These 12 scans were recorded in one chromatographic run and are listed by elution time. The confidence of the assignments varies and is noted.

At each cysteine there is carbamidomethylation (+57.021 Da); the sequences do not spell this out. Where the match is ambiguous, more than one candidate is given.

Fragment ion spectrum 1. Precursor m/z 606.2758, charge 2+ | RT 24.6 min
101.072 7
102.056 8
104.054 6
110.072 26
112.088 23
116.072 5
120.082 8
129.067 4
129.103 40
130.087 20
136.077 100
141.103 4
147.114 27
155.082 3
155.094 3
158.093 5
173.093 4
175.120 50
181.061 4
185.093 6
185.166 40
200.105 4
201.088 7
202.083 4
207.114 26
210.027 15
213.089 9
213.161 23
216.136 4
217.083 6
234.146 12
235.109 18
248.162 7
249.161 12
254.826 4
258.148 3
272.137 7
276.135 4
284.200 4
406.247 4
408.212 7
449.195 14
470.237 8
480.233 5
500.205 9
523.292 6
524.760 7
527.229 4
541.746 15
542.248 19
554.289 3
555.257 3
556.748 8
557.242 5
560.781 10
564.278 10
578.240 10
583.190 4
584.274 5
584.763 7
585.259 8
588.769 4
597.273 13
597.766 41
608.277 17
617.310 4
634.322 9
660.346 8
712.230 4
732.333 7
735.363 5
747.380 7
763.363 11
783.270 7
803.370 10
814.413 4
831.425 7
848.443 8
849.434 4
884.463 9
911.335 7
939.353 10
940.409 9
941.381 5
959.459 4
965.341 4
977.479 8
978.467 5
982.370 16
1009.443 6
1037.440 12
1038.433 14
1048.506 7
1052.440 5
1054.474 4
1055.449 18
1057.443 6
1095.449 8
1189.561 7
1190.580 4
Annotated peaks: y1 = 175.120 | y3 = 449.195 | y4 = 578.240 | y8 2+ = 500.205 | y9 2+ = 556.748 | b2 = 213.161 | b3 = 284.200 | b6 = 634.322 | b7 = 763.363 | b9 = 1037.440 | y1-NH3 = 158.093 | y2-NH3 = 272.137 | y5-NH3 = 712.230 | y6-NH3 = 783.270 | y7-NH3 = 911.335 | y8-NH3 = 982.370 | y9-NH3 = 1095.449 | a2 = 185.166 | a9 = 1009.443 | p-H2O 2+ = 597.273 | p-NH3 2+ = 597.766 | imm(Q) = 101.072 | imm(E) = 102.056 | imm(R-NH3) = 112.088
Candidate: VLAQAEECNR with a sodium ion in place of a proton (+21.982 Da) (unlocalised) (probable)
Protein match: Smr domain-containing protein (CAALFM_C206920CA, Q59Z54)
Protein positions: 71-80

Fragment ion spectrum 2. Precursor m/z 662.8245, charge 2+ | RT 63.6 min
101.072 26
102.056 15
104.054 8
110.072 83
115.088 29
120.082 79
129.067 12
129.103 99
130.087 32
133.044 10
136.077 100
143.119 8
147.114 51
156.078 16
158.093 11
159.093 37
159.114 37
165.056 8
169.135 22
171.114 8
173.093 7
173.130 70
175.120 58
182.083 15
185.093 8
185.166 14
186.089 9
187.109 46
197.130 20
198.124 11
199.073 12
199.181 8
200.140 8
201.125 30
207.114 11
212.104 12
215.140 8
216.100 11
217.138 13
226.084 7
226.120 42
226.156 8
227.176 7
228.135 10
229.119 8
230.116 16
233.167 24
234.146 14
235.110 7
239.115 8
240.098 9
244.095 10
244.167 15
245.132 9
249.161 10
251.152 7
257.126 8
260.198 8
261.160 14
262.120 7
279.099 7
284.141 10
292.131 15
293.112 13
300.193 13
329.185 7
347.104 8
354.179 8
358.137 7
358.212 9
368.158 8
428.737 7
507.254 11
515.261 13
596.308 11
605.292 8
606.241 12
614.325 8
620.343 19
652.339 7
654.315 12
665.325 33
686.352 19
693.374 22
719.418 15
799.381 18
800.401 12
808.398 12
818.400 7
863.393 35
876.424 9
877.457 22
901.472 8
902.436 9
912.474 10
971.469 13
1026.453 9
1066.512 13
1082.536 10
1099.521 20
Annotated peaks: y1 = 175.120 | y5 = 693.374 | y6 = 808.398 | y7 = 971.469 | y8 = 1099.521 | b2 = 226.120 | b3 = 354.179 | y1-NH3 = 158.093 | y9-H2O 2+ = 605.292 | a2 = 198.124 | p-NH3 2+ = 654.315 | imm(Q) = 101.072 | imm(Y) = 136.077
Candidate: PQQYDYQNIR (likely)

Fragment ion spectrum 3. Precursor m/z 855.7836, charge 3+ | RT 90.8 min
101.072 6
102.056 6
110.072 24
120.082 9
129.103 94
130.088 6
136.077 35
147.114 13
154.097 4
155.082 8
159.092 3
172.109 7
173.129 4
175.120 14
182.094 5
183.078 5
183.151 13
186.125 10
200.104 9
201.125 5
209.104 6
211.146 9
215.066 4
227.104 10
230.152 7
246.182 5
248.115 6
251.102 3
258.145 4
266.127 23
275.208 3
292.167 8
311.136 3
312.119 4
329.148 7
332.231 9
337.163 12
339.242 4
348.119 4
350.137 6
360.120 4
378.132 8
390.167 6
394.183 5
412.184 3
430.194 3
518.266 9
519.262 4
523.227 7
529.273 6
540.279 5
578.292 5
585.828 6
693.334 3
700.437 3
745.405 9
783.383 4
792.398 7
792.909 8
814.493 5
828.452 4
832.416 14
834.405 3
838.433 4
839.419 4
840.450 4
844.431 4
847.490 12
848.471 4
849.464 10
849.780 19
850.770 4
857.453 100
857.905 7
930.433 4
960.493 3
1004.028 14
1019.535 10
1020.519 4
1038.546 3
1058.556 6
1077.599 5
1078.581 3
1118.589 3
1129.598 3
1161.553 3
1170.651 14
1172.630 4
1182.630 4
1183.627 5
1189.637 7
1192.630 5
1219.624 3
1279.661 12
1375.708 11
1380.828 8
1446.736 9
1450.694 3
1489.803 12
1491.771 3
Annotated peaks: y1 = 147.114 | y2 = 275.208 | y3 = 332.231 | y9 = 1077.599 | y10 = 1192.630 | y11 = 1279.661 | y13 = 1489.803 | y13 2+ = 745.405 | y17 2+ = 1004.028 | y19 2+ = 1118.589 | b2 = 200.104 | b3 = 329.148 | b4 = 430.194 | y1-H2O = 129.103 | y1-NH3 = 130.088 | y12-NH3 = 1375.708 | b2-H2O = 182.094 | b2-NH3 = 183.078 | b3-H2O = 311.136 | b3-NH3 = 312.119 | b4-H2O = 412.184 | b5-H2O = 540.279 | b8-NH3 = 930.433 | b9-H2O 2+ = 529.273 | b10-NH3 2+ = 578.292 | a1 = 101.072 | a2 = 172.109 | p-NH3 3+ = 849.780 | int(KPL) = 339.242 | int(PEY) = 390.167 | int(KPEY) = 518.266 | imm(E) = 102.056 | imm(F) = 120.082 | imm(Y) = 136.077
Candidate: QAETKPEYKPLSDEVQEFIGKK isolated at M+1 (confident)
Theoretical neutral mass: 2563.3170 Da
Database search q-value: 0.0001
Protein match: Mitochondrial 54S ribosomal protein YmL40 (MRPL40, Q5A6S0)
Protein positions: 258-279

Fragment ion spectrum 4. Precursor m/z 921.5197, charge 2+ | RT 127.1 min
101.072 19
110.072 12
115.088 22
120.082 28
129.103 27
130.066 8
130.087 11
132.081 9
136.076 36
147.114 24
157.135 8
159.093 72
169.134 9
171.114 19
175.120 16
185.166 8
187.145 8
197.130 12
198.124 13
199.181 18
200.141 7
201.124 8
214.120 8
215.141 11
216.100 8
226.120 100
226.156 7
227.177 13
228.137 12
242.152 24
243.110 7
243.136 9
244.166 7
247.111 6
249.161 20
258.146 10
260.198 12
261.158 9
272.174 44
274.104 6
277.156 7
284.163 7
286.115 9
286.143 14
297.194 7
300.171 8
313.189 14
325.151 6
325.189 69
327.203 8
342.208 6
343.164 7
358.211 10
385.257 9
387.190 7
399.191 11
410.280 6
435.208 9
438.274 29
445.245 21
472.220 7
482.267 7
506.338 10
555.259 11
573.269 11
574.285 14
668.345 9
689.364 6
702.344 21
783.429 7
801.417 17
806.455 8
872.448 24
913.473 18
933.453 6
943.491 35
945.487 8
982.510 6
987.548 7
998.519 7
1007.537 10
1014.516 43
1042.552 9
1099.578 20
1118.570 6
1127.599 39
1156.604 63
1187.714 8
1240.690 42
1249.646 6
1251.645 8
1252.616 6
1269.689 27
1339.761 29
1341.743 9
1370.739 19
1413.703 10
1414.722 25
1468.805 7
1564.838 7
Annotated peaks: y1 = 175.120 | y2 = 272.174 | y3 = 385.257 | y7 = 913.473 | y8 = 1014.516 | y9 = 1127.599 | y10 = 1240.690 | y11 = 1339.761 | b2 = 277.156 | y5-NH3 = 668.345 | a2 = 249.161 | int(PQV) = 325.189 | int(PQVI) = 438.274 | imm(Q) = 101.072 | imm(Y) = 136.076 | imm(W) = 159.093
Candidate: LYPQVIITNNNWIPR isolated at M+1 (possible) / LYPQ(deam)VIITNNNWIPR (unlikely)
A deamidated peptide is hard to tell from a heavier isotope of the unmodified one.
Protein match: AP-2 complex subunit alpha (CAALFM_C107590CA, A0A1D8PE70)
Protein positions: 216-230

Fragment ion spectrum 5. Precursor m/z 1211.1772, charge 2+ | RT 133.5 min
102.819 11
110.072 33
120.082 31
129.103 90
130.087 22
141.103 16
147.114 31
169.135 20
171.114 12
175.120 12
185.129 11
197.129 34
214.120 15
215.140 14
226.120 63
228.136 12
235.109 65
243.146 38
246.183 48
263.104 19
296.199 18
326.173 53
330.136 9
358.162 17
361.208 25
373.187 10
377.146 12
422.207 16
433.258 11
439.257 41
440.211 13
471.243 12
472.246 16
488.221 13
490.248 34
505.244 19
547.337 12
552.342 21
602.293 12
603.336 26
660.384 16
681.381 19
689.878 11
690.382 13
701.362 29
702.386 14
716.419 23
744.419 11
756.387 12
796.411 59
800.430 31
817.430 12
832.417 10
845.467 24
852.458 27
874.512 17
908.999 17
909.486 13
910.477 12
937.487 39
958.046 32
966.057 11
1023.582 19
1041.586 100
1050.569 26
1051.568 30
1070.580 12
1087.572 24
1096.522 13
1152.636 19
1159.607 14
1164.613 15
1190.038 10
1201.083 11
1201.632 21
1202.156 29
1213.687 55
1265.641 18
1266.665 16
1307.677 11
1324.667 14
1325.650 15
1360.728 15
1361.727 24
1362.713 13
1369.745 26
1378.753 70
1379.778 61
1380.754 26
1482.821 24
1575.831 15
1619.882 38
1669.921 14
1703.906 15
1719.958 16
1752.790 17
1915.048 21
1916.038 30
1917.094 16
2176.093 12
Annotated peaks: y1 = 147.114 | y2 = 246.183 | y3 = 361.208 | y4 = 490.248 | y5 = 603.336 | y6 = 716.419 | y7 = 845.467 | y9 = 1041.586 | y12 = 1369.745 | y13 = 1482.821 | y14 = 1619.882 | y17 2+ = 958.046 | y20 2+ = 1152.636 | b2 = 263.104 | b3 = 377.146 | b4 = 505.244 | b5 = 602.293 | b6 = 701.362 | b7 = 800.430 | b8 = 937.487 | b9 = 1050.569 | b10 = 1164.613 | b11 = 1265.641 | b12 = 1378.753 | b12 2+ = 689.878 | b15 = 1703.906 | b15 2+ = 852.458 | b16 2+ = 908.999 | b19 2+ = 1087.572 | y1-H2O = 129.103 | y1-NH3 = 130.087 | y4-H2O = 472.246 | y9-H2O = 1023.582 | b4-NH3 = 488.221 | b12-H2O = 1360.728 | b12-NH3 = 1361.727 | a2 = 235.109 | p-NH3 2+ = 1201.632 | int(PV-CO) = 169.135 | int(PV) = 197.129 | int(TI) = 215.140 | int(IN) = 228.136 | int(NK) = 243.146 | int(PVV) = 296.199 | int(PVE) = 326.173 | int(LED) = 358.162 | int(PVVH) = 433.258 | int(IPVE) = 439.257 | int(LLED) = 471.243 | int(PVELL) = 552.342 | int(PVVHIN) = 660.384 | int(PVELLE) = 681.381 | imm(H) = 110.072 | imm(F) = 120.082 | b12 2+ 13C = 690.382 | b9 13C = 1051.568
Candidate: DFNKPVVHINTIPVELLEDVK isolated at M+2 (confident)
Theoretical neutral mass: 2418.3159 Da
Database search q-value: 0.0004
Protein match: FACT complex subunit SPT16 (CDC68, Q5A1D5)
Protein positions: 912-932

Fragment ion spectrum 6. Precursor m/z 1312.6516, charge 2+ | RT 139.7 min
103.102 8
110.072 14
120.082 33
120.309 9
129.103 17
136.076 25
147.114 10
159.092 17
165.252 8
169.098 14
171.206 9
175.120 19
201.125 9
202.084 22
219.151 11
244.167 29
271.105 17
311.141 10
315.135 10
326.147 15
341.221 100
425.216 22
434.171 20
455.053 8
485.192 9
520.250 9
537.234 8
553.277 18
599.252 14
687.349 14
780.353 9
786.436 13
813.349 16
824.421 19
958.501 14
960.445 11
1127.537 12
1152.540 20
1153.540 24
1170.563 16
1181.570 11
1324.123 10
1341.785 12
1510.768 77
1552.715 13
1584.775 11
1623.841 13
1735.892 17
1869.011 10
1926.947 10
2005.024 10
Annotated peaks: y1 = 147.114 | y2 = 244.167 | y3 = 341.221 | y6 = 687.349 | y7 = 786.436 | y9 = 958.501 | y14 = 1510.768 | y15 = 1623.841 | b2 = 202.084 | b5 = 599.252 | b7 = 813.349 | y1-H2O = 129.103 | b3-H2O = 271.105 | b4-H2O = 434.171 | int(YF) = 311.141 | int(PNN) = 326.147 | int(PNNV) = 425.216 | int(PNNVQ) = 553.277 | imm(F) = 120.082 | imm(Y) = 136.076 | imm(W) = 159.092
Candidate: NSSYFVDWIPNNVQTAVCSVPPK isolated at M+2 (probable)
Theoretical neutral mass: 2621.2584 Da
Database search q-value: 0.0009
Protein match: Tubulin beta chain (TUB2, P10875)
Protein positions: 337-359

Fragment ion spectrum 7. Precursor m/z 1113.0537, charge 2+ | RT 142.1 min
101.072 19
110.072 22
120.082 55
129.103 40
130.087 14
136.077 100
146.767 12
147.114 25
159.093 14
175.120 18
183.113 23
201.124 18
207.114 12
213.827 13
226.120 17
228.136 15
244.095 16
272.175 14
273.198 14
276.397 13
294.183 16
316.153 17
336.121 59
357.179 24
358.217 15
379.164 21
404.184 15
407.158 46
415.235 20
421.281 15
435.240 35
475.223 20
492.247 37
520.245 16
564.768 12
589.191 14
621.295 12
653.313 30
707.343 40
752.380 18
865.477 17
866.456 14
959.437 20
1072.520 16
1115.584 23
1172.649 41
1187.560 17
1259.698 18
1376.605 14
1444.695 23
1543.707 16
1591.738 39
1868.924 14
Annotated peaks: y1 = 147.114 | y2 = 294.183 | y5 = 653.313 | y6 = 752.380 | y7 = 865.477 | y10 = 1172.649 | y11 = 1259.698 | y14 = 1591.738 | b3 = 336.121 | b4 = 407.158 | b5 = 520.245 | y1-H2O = 129.103 | y1-NH3 = 130.087 | a4 = 379.164 | a5 = 492.247 | int(GDA) = 244.095 | int(GDAI) = 357.179 | int(PPIL) = 421.281 | imm(F) = 120.082 | imm(Y) = 136.077
Candidate: YGDAILGCDSPPILVEETFK isolated at M+1 (confident)
Theoretical neutral mass: 2223.0769 Da
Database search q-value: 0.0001
Protein match: Endopolyphosphatase (PHM5, A0A1D8PQR0)
Protein positions: 128-147

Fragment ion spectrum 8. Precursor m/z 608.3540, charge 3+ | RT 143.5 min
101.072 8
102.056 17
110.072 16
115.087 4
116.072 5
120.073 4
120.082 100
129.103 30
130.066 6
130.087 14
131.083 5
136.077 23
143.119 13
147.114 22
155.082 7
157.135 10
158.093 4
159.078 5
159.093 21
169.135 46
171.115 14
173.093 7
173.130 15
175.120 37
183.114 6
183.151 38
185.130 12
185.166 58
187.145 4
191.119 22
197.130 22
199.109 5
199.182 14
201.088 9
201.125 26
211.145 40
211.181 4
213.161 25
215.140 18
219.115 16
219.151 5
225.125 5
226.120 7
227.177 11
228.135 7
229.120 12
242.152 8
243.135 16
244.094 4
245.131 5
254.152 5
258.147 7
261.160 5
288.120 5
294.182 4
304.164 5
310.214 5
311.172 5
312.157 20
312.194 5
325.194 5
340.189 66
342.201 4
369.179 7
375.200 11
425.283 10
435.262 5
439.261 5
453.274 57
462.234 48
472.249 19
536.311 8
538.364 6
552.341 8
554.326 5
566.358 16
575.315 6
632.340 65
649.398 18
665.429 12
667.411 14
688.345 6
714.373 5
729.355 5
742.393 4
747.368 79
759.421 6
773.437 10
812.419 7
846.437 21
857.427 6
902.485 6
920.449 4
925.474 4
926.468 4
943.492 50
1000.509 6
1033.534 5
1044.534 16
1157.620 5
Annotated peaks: y1 = 175.120 | y2 = 304.164 | y3 = 375.200 | y4 = 462.234 | y5 = 575.315 | y6 = 632.340 | y7 = 747.368 | y8 = 846.437 | y9 = 943.492 | y9 2+ = 472.249 | y10 = 1044.534 | y11 = 1157.620 | b2 = 213.161 | b3 = 310.214 | b5 = 552.341 | b6 = 665.429 | y1-NH3 = 158.093 | y7-H2O = 729.355 | y9-H2O = 925.474 | y9-NH3 = 926.468 | a2 = 185.166 | int(GIS) = 258.147 | int(SAE) = 288.120 | int(ITP-H2O) = 294.182 | int(PVD) = 312.157 | int(ITP) = 312.194 | int(PLE) = 340.189 | int(PVDG) = 369.179 | int(LPLE) = 453.274 | int(PLELI) = 566.358 | int(PLELIT) = 667.411 | imm(E) = 102.056
Candidate: VLPLELITPVDGISAER isolated at M+1 (confident)
Theoretical neutral mass: 1821.0248 Da
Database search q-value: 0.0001
Protein match: Ubiquitin carboxyl-terminal hydrolase (UBP1, A0A1D8PKC4)
Protein positions: 314-330

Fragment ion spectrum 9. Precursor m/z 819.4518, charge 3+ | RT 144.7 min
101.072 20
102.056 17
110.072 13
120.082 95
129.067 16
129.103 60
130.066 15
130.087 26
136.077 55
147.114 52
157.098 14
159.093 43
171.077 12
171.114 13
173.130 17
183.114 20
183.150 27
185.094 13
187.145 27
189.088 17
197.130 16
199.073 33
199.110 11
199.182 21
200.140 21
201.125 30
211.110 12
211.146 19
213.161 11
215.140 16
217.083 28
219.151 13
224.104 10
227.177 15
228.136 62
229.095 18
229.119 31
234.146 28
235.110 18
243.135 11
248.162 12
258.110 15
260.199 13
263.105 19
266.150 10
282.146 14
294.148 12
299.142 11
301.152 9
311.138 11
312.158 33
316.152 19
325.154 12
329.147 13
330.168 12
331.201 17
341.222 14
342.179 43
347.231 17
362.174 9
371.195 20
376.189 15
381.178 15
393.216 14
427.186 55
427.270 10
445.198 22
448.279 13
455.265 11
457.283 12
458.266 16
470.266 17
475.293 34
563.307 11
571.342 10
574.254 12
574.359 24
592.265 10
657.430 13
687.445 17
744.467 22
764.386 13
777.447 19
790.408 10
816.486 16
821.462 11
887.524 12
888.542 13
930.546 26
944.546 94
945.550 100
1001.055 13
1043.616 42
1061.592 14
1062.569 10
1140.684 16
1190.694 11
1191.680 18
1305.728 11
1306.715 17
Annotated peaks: y1 = 147.114 | y2 = 248.162 | y4 = 448.279 | y5 = 563.307 | y7 = 777.447 | y10 = 1061.592 | y18 2+ = 1001.055 | b2 = 228.136 | b3 = 342.179 | b4 = 455.265 | y1-H2O = 129.103 | y1-NH3 = 130.087 | b2-NH3 = 211.110 | b3-NH3 = 325.154 | a2 = 200.140 | a4 = 427.270 | imm(Q) = 101.072
Candidate: INNILQNDIDKLNGITIDSLTK isolated at M+1 (possible) / INNILQNDIDKLN(deam)GITIDSLTK (unlikely) / INNILQN(deam)DIDKLNGITIDSLTK (unlikely)
A deamidated peptide is hard to tell from a heavier isotope of the unmodified one.
Protein match: Endoplasmic reticulum protein ERp29, C-terminal domain family protein (FOB64_000647, A0A8H6F7A0)
Protein positions: 133-154

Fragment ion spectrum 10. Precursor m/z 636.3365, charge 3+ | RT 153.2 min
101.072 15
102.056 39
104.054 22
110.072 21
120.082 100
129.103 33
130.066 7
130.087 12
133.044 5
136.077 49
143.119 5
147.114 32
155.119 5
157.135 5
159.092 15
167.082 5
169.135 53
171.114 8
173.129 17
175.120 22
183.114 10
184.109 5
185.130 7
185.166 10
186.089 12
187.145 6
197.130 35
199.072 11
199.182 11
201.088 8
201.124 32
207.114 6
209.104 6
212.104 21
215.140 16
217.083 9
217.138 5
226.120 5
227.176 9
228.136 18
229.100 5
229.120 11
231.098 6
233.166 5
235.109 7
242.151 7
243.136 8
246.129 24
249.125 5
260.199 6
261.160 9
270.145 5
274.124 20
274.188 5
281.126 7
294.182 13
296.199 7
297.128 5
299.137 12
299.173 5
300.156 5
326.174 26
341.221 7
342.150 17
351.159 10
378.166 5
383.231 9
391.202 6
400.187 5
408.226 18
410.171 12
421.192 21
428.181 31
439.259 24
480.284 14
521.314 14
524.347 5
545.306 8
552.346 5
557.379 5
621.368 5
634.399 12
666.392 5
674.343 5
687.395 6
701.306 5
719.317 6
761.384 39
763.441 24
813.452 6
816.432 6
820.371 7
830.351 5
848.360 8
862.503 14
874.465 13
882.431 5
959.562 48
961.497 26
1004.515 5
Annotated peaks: y1 = 147.114 | y2 = 294.182 | y3 = 408.226 | y4 = 521.314 | y4 2+ = 261.160 | y5 = 634.399 | y6 = 763.441 | y7 = 862.503 | y8 = 959.562 | y8 2+ = 480.284 | b2 = 274.124 | b3 = 421.192 | b6 = 719.317 | b7 = 848.360 | y1-H2O = 129.103 | y1-NH3 = 130.087 | y3-NH3 = 391.202 | b6-H2O = 701.306 | b7-H2O = 830.351 | a1 = 133.044 | a2 = 246.129 | a7 = 820.371 | int(PNS-H2O) = 281.126 | int(VPV) = 296.199 | int(PNS) = 299.137 | int(EVP) = 326.174 | int(LLN) = 341.221 | int(PNSE) = 428.181 | int(PVEL) = 439.259 | int(PVELL) = 552.346 | imm(E) = 102.056 | imm(F) = 120.082
Candidate: CLFPNSEVPVELLNFK isolated at M+1 (confident)
Theoretical neutral mass: 1904.9706 Da
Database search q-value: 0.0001
Protein match: Mitochondrial peculiar membrane protein 1 (CAALFM_CR03120WA, A0A1D8PSE0)
Protein positions: 162-177

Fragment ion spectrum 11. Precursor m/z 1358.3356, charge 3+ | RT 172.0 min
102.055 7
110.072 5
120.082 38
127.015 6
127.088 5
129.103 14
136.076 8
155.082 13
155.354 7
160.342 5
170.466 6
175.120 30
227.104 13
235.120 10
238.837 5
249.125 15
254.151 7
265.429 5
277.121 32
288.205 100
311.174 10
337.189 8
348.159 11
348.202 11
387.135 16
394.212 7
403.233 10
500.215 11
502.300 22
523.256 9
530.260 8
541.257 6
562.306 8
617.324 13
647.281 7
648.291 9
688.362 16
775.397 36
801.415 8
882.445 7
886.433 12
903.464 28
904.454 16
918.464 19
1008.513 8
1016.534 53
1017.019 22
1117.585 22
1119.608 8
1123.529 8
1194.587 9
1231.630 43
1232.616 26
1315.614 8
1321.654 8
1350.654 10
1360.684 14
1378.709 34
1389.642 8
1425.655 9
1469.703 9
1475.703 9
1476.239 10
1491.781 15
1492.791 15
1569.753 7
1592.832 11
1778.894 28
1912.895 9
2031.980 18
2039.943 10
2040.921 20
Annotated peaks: y1 = 175.120 | y2 = 288.205 | y3 = 403.233 | y4 = 502.300 | y5 = 617.324 | y6 = 688.362 | y7 = 775.397 | y8 = 903.464 | y9 = 1016.534 | y10 = 1117.585 | y11 = 1231.630 | y12 = 1378.709 | y13 = 1491.781 | y14 = 1592.832 | y16 = 1778.894 | y22 2+ = 1194.587 | b2 = 277.121 | b3 = 348.159 | b13 = 1569.753 | b16 = 1912.895 | b17 = 2040.921 | y8-NH3 = 886.433 | y12-H2O = 1360.684 | b26-NH3 2+ = 1469.703 | a2 = 249.125 | int(PG-CO) = 127.088 | int(PG) = 155.082 | int(PE) = 227.104 | int(PH) = 235.120 | int(PGV) = 254.151 | int(PGVG) = 311.174 | int(PHL) = 348.202 | int(PEC) = 387.135 | int(PECL) = 500.215 | imm(E) = 102.055 | imm(H) = 110.072 | imm(F) = 120.082 | y13 13C = 1492.791
Candidate: FEAPECLFQ(deam)PHLVDVEQPGVGETLFNTIQSADVDIR isolated at M+1 (possible) / FEAPECLFQPHLVDVEQPGVGETLFNTIQSADVDIR isolated at M+2 (unlikely) / FEAPECLFQPHLVDVEQ(deam)PGVGETLFNTIQSADVDIR isolated at M+1 (unlikely)
A deamidated peptide is hard to tell from a heavier isotope of the unmodified one.
Protein match: Actin-related protein 2 (ARP2, A0A1D8PTX1)
Protein positions: 258-293

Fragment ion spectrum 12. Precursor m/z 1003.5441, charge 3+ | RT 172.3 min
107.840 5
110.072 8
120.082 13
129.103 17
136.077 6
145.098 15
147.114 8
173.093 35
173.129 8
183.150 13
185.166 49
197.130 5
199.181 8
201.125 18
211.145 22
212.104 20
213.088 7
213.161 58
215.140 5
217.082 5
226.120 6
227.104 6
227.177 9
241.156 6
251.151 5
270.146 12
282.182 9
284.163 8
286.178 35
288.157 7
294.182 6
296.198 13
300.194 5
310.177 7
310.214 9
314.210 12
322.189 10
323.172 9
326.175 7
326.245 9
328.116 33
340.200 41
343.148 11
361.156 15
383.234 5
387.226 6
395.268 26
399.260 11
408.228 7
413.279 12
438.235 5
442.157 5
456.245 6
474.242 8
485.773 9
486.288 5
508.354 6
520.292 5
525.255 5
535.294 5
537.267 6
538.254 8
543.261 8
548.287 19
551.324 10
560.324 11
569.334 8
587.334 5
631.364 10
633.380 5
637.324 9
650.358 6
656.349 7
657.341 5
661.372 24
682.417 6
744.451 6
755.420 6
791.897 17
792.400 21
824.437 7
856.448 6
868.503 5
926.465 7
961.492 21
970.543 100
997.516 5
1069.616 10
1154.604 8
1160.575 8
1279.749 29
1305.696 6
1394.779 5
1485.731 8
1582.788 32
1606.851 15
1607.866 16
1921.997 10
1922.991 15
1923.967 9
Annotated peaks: y1 = 147.114 | y2 = 294.182 | y3 = 408.228 | y4 = 537.267 | y5 = 650.358 | y7 = 926.465 | y8 = 997.516 | y9 = 1160.575 | y12 = 1485.731 | y13 = 1582.788 | y13 2+ = 791.897 | y16 = 1921.997 | y16 2+ = 961.492 | y20 2+ = 1154.604 | b2 = 173.093 | b3 = 286.178 | b4 = 399.260 | b5 = 486.288 | b6 = 587.334 | y1-H2O = 129.103 | b6-H2O = 569.334 | b7-H2O = 682.417 | b13-H2O = 1279.749 | a2 = 145.098 | int(ISS-H2O) = 270.146 | int(SLV-H2O) = 282.182 | int(ISS) = 288.157 | int(ILS-H2O) = 296.198 | int(SLV) = 300.194 | int(LVP) = 310.214 | int(ILS) = 314.210 | int(PLD) = 326.175 | int(PNK) = 340.200 | int(SSLV) = 387.226 | imm(F) = 120.082 | imm(Y) = 136.077 | y13 2+ 13C = 792.400 | y16 13C = 1922.991
Candidate: TAILSTISSLVPNKPPLDYAFEIENFK isolated at M+1 (confident)
Theoretical neutral mass: 3006.5954 Da
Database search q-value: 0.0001
Protein match: Small ribosomal subunit protein mS35 (CAALFM_C103280WA, Q5AI30)
Protein positions: 67-93

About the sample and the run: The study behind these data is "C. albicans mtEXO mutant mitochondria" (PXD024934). Species sampled: Candida albicans. The study examines how loss of the main mitochondrial RNA-degrading complex (mtEXO) changes the mitochondrial proteome of Candida albicans. Proteins from mitochondria isolated from mutant and control strains were compared by LC-MS/MS. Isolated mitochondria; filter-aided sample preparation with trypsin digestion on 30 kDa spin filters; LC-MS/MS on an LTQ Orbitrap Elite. Digestion: trypsin. Instrument: LTQ Orbitrap Elite (fragmentation by HCD).